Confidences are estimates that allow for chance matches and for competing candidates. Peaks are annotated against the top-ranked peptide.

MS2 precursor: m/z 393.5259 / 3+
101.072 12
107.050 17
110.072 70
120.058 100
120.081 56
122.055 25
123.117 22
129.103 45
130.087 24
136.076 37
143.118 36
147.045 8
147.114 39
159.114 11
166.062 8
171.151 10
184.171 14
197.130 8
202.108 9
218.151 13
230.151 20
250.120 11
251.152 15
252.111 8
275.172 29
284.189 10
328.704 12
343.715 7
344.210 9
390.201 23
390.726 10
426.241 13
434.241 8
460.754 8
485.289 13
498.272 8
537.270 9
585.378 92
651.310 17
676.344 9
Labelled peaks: 147.114 (y1), 218.151 (y2), 275.172 (y3), 390.201 (y4), 537.270 (y5), 651.310 (y6), 129.103 (y1-H2O), 130.087 (y1-NH3), 250.120 (a2), 110.072 (immonium H), 120.081 (immonium F), 136.076 (immonium Y)
Proposed peptide: NYLHNFN[+0.9840]GAK (0.99)
Elemental formula: C53H75N15O16
Precursor mass error: +3.6 ppm
Share of listed intensity explained: 42%
Protein: Large ribosomal subunit protein bL9m (MRPL50, P53724)
Residues: 47-56
Organism: Saccharomyces cerevisiae
Observed mass: 1177.556 Da

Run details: Species: Saccharomyces cerevisiae. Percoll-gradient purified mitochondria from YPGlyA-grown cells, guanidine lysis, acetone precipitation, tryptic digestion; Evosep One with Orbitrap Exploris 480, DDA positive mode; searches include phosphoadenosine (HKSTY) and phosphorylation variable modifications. The sample: material: mitochondria; genotype: fmp40 deletion; method: Orbitrap Exploris 480, DDA positive mode. The protease here was trypsin. Fragmentation used: HCD.